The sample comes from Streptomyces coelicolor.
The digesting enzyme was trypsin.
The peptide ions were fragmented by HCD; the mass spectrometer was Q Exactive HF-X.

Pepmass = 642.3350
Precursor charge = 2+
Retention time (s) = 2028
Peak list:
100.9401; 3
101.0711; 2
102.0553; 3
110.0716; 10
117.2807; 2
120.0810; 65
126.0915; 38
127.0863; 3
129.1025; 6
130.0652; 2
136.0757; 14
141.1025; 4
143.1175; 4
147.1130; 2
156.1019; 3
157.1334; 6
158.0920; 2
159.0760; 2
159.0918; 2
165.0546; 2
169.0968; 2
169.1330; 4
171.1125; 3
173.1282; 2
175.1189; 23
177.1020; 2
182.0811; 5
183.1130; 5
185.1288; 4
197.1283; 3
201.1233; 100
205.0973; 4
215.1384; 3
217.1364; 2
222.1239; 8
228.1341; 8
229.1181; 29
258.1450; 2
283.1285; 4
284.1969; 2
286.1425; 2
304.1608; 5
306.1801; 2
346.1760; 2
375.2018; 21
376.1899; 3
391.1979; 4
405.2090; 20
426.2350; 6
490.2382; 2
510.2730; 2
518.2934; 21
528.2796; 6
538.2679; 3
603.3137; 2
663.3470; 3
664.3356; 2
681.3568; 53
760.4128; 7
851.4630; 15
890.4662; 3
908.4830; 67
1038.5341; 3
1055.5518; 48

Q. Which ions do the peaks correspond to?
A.
201.1233,a2
908.4830,y7
120.0810,imm. F
681.3568,y5
1055.5518,y8
126.0915,imm. K(ac)-NH3
229.1181,b2
175.1189,y1
518.2934,y4
375.2018,internal FGK(ac)
405.2090,y3
851.4630,y6
136.0757,imm. Y
228.1341,internal GK(ac)
528.2796,y8++
426.2350,y6++
304.1608,y2
391.1979,internal GK(ac)Y
143.1175,imm. K(ac)
205.0973,internal FG
376.1899,b3
1038.5341,y8-NH3
197.1283,internal LT-H2O
215.1384,internal LT
890.4662,y7-H2O
538.2679,internal FGK(ac)Y
663.3470,y5-H2O
102.0553,imm. E
177.1020,internal FG-CO
664.3356,y5-NH3
158.0920,y1-NH3
603.3137,b5

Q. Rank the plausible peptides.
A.
  DIFGK(ac)YLTER, probability 99%

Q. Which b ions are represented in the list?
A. b2, b3 and b5.